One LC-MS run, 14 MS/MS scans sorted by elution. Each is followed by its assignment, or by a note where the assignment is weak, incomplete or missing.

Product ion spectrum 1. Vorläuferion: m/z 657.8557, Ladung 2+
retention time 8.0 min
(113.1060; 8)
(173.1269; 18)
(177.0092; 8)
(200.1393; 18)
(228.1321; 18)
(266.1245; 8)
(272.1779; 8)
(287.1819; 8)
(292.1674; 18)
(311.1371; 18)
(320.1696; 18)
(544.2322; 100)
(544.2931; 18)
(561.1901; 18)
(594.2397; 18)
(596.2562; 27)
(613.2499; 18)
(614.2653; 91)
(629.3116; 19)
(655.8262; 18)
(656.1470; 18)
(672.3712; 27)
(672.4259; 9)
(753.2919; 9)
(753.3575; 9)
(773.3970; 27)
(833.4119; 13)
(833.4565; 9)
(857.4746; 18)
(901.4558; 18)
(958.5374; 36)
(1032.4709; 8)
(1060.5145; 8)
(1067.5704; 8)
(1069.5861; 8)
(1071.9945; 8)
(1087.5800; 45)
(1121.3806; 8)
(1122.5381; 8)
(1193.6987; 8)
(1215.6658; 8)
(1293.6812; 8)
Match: NIETGKESAPLR
Confidence: 0.90
Modified residues: none
Peak assignments: 672.3712: y6 | 958.5374: y9 +TGK | 1087.5800: y10 +E | 544.2931: y10(2+) | 228.1321: b2 +NI | 200.1393: a2

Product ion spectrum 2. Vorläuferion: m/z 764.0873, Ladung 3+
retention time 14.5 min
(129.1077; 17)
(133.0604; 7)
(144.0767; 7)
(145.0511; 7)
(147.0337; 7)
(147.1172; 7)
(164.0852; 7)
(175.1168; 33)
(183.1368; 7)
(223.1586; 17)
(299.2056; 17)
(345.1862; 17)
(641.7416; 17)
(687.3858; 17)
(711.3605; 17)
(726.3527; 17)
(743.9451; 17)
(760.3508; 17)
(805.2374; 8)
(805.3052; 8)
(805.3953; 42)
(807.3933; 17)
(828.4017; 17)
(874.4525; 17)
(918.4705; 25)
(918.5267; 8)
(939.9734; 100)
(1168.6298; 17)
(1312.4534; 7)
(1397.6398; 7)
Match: LGLKPNQQDKLHIFASTSHR
Confidence: 0.90
Modified residues: none
Peak assignments: 175.1168: y1 +R | 805.3953: y7 | 918.4705: y8 +I | 1168.6298: y10 +LH | 939.9734: y16(2+) | 299.2056: int(GLK)

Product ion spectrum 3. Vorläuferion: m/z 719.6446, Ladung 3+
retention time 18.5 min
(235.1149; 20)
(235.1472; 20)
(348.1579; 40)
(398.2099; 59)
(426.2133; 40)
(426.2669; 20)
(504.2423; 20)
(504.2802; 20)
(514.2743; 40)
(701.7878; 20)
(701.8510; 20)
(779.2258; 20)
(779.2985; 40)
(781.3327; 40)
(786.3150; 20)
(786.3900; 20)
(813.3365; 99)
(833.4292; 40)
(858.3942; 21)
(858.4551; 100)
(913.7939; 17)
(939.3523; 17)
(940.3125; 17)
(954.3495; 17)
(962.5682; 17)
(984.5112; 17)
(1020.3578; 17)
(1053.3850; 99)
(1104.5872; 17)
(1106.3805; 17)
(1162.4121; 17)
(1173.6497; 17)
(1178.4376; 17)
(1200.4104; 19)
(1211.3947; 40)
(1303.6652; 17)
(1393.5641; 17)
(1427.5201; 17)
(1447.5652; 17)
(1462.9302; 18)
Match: M[+15.9949]SLALPTGAVM[+15.9949]NC[+57.0215]C[+57.0215]DNSGAR
Confidence: 0.90
Modified residues: oxidation on M1, oxidation on M11, carbamidomethylation on C13 and carbamidomethylation on C14
Peak assignments: 779.2985: y7 | 939.3523: y8 +C[+57.0215] | 1053.3850: y9 +N | 1200.4104: y10 +M[+15.9949] | 1427.5201: y13 +GAV | 813.3365: y15(2+) +PT | 348.1579: b3 +M[+15.9949]SL | 858.4551: b9 | 781.3327: y15-64(2+) | 514.2743: b5-18

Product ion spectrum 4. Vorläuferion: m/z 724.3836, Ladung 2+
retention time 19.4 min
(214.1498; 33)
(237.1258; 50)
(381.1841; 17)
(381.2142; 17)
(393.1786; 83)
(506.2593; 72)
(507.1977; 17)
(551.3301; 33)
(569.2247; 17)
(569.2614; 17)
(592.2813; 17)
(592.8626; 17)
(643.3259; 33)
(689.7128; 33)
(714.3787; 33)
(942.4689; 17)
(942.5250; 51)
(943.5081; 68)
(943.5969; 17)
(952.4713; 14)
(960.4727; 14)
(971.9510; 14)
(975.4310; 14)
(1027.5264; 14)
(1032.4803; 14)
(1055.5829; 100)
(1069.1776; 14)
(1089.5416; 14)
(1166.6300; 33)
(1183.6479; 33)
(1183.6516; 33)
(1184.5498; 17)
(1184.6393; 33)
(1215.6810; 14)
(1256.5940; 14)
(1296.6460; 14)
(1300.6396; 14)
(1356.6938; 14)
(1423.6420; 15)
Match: TYQIIDYPGHLK
Confidence: 0.90
Modified residues: none
Peak assignments: 551.3301: y5 | 1055.5829: y9 | 1183.6479: y10 +Q | 393.1786: b3 +TYQ | 506.2593: b4 +I | 1166.6300: y10-17 | 237.1258: a2

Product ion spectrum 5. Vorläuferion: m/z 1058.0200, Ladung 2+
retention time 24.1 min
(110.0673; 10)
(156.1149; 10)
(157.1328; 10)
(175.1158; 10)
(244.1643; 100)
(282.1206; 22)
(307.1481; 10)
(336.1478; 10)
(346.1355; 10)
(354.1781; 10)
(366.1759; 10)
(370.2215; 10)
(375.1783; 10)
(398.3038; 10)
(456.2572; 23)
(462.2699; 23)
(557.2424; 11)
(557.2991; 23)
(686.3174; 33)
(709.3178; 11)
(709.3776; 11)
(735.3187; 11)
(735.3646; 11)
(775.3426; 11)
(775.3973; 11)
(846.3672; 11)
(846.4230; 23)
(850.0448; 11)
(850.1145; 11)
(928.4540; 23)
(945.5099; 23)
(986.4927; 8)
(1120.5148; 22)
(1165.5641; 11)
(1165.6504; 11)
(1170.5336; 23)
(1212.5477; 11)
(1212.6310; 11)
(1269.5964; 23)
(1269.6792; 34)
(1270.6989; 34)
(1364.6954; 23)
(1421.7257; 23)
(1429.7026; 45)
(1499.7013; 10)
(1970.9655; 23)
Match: SGHYQLC[+57.0215]PNIVFAATPDPK
Confidence: 0.90
Modified residues: carbamidomethylation on C7
Peak assignments: 244.1643: y2 +PK | 557.2991: y5 +TPD | 846.4230: y8 +FAA | 945.5099: y9 +V | 1269.6792: y12 +PNI | 1429.7026: y13 +C[+57.0215] | 1970.9655: y17 | 282.1206: b3 +SGH | 686.3174: b6 +YQL | 846.3672: b7 +C[+57.0215] | 1170.5336: b10 +PNI | 1269.5964: b11 +V | 735.3646: b13-18(2+)

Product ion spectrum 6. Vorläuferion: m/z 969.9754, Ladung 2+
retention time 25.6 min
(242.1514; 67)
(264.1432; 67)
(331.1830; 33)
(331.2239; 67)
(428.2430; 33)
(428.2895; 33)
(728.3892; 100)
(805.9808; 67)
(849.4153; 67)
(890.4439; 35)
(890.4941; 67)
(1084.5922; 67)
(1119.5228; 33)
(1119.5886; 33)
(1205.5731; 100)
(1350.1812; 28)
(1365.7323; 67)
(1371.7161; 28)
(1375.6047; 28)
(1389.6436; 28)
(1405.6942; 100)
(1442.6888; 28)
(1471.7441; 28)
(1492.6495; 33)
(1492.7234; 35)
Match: IQEYSLDQFSPENQLK
Confidence: 0.90
Modified residues: none
Peak assignments: 728.3892: y6 | 1205.5731: y10 | 1405.6942: y12 +SL | 242.1514: b2 +IQ | 849.4153: b7

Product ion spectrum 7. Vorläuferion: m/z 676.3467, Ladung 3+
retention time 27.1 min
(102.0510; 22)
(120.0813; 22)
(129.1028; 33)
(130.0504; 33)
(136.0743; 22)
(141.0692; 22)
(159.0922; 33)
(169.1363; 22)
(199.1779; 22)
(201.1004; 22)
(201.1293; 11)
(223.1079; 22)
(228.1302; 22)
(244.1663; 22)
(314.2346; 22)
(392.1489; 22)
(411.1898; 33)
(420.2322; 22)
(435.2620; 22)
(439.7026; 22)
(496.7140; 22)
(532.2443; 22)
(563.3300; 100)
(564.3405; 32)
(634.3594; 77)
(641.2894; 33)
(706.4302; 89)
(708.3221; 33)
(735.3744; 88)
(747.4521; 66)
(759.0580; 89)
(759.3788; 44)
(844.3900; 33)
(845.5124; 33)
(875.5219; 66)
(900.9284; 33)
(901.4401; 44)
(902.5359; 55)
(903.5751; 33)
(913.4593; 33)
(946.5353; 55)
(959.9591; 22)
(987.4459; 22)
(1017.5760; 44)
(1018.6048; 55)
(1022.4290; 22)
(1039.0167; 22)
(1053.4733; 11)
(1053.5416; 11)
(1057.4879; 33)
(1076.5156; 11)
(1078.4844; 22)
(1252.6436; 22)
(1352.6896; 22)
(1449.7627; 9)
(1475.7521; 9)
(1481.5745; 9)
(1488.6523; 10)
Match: EKHDDANSIAAGALAGALFR
Confidence: 0.90
Modified residues: none
Peak assignments: 563.3300: y5 | 634.3594: y6 +A | 747.4521: y7 +L | 875.5219: y9 +GA | 946.5353: y10 +A | 1017.5760: y11 +A | 532.2443: b10-18(2+) | 120.0813: immonium F

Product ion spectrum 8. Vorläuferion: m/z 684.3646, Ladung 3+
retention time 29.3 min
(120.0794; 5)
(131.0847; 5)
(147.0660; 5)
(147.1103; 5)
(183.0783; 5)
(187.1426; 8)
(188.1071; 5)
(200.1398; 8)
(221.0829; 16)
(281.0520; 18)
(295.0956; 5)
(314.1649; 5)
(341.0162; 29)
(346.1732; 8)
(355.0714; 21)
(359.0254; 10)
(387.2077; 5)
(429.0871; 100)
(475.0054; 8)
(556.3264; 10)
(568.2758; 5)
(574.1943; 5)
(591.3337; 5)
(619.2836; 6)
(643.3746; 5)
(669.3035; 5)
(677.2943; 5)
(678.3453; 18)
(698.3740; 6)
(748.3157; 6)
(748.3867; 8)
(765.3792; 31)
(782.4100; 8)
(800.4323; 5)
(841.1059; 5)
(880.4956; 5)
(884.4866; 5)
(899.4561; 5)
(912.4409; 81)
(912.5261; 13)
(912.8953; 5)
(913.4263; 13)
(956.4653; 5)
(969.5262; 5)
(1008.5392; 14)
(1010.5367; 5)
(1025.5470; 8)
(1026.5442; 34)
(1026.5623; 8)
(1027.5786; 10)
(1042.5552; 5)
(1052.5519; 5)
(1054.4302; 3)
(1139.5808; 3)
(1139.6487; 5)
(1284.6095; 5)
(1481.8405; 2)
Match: INTIKDLNNIFSSPEFAK
Confidence: 0.90
Modified residues: none
Peak assignments: 147.1103: y1 +K | 678.3453: y6 | 765.3792: y7 +S | 912.4409: y8 +F | 1025.5470: y9 +I | 1139.5808: y10 +N | 912.5261: b8 | 1026.5623: b9 +N | 1139.6487: b10 +I | 1008.5392: b9-18 | 200.1398: a2 | 120.0794: immonium F

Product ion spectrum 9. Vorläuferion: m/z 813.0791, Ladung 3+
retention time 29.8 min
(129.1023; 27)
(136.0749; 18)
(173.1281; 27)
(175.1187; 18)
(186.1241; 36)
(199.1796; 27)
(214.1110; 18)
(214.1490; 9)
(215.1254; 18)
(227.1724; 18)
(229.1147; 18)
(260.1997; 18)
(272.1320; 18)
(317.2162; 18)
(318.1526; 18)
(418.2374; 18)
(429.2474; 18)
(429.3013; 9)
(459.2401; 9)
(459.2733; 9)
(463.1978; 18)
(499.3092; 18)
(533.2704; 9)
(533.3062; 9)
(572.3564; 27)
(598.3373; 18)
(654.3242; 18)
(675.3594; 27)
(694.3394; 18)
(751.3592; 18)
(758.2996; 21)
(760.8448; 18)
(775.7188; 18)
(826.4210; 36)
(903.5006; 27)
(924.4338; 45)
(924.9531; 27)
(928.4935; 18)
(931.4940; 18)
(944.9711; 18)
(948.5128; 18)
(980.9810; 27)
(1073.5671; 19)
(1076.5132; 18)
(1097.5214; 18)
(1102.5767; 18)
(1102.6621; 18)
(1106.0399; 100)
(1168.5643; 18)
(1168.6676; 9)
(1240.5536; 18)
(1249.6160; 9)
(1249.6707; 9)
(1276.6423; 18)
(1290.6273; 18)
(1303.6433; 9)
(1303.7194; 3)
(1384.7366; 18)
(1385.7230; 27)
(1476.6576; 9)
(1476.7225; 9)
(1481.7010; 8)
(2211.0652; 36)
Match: IIYSIFEHVFWSRPEDKDR
Confidence: 0.90
Modified residues: none
Peak assignments: 175.1187: y1 +R | 418.2374: y3 +KD | 533.2704: y4 +D | 924.4338: y14(2+) | 980.9810: y15(2+) +I | 2211.0652: y17 +YS | 1106.0399: y17(2+) | 227.1724: b2 +II | 1102.5767: b9 | 1249.6707: b10 +F | 272.1320: y2-18 | 1097.5214: y17-17(2+) | 199.1796: a2 | 136.0749: immonium Y

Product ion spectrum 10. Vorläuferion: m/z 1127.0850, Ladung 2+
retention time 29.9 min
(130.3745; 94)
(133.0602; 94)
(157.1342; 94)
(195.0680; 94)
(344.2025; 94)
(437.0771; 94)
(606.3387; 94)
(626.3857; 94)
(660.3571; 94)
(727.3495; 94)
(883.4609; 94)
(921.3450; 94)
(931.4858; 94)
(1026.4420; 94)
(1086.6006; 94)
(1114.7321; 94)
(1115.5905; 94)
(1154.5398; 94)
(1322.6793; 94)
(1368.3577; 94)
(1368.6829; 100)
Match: KIEESASSVALAANEFATSLSK
Confidence: 0.60
Peak assignments: 606.3387: y6 | 1322.6793: y13 | 931.4858: b9 | 1115.5905: b11 +AL | 727.3495: b7-18

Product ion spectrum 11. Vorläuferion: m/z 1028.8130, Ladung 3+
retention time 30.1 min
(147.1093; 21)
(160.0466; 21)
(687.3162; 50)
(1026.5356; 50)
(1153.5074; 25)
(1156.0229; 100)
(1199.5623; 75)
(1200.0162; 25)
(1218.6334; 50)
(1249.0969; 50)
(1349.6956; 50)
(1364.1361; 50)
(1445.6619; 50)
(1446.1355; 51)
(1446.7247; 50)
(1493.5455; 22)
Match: GHYVMVSPGYAMVNDRWFPDAASFNPR
Confidence: 0.60
Peak assignments: 1156.0229: y20(2+) | 1199.5623: y21(2+) +S | 1249.0969: y22(2+) +V | 1364.1361: y24(2+) +VM | 1445.6619: y25(2+) +Y | 687.3162: b6 | 1153.5074: b20-17(2+)

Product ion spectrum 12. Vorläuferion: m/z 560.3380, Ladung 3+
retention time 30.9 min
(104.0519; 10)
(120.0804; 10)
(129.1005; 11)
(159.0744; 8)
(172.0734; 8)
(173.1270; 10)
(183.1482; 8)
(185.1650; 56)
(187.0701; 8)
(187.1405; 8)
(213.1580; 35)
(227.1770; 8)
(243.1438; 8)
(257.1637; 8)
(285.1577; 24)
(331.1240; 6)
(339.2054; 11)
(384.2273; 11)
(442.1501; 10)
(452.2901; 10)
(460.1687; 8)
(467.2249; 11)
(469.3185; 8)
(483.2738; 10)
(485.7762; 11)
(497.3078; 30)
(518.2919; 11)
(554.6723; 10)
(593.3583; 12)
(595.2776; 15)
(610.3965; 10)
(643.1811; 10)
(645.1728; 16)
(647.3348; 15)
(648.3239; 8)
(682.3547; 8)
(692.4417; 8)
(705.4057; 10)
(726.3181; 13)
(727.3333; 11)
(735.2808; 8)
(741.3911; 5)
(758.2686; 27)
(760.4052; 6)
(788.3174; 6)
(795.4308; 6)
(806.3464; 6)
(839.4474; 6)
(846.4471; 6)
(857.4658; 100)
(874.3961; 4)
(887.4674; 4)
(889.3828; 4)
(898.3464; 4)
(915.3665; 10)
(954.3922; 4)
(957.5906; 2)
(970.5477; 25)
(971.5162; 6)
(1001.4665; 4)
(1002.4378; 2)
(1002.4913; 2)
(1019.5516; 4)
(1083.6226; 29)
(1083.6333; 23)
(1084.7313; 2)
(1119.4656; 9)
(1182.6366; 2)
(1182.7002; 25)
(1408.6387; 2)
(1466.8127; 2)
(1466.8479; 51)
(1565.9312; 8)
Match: LVGNLVLLPLHTSFR
Confidence: 0.99
Modified residues: none
Peak assignments: 647.3348: y5 | 760.4052: y6 +L | 857.4658: y7 +P | 970.5477: y8 +L | 485.7762: y8(2+) | 1083.6333: y9 +L | 1182.7002: y10 +V | 705.4057: y12(2+) +NL | 1466.8479: y13 +G | 1565.9312: y14 +V | 213.1580: b2 +LV | 384.2273: b4 +GN | 497.3078: b5 +L | 839.4474: y7-18 | 692.4417: b7-17 | 185.1650: a2 | 554.6723: p-17(3+) | 172.0734: int(GN) | 227.1770: int(LL) | 285.1577: int(GNL) | 120.0804: immonium F

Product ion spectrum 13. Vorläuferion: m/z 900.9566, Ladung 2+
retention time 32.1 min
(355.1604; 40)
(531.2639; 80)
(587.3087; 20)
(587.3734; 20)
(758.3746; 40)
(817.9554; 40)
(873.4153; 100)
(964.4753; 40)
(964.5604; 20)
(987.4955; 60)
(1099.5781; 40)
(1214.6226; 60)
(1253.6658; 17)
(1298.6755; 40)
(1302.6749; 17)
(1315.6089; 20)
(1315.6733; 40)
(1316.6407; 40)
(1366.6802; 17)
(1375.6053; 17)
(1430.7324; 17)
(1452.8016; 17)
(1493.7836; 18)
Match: GIESVTDLIDNINNQR
Confidence: 0.90
Modified residues: none
Peak assignments: 531.2639: y4 | 873.4153: y7 +DNI | 1099.5781: y9 +LI | 1214.6226: y10 +D | 1315.6733: y11 +T | 587.3087: b6 | 1366.6802: b13-18

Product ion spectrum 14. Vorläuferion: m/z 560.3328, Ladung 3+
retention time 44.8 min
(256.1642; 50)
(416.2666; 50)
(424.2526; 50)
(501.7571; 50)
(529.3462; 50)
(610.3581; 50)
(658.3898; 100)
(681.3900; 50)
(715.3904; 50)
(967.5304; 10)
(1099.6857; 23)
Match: AIAPNLTALVGELIGAR
Confidence: 0.90
Modified residues: none
Peak assignments: 416.2666: y4 | 529.3462: y5 +L | 658.3898: y6 +E | 256.1642: b3 +AIA | 681.3900: b7 | 610.3581: int(PNLTAL)

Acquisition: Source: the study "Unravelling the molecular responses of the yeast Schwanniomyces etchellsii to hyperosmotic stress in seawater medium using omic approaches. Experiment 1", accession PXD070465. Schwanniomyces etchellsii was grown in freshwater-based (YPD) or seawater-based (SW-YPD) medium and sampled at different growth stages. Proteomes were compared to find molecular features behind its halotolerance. Recorded for this sample: organism: Schwanniomyces etchellsii; strain: CECT 11406; material: yeast cells. The peptides result from digestion with trypsin. What were the spectra measured on? TripleTOF 6600+.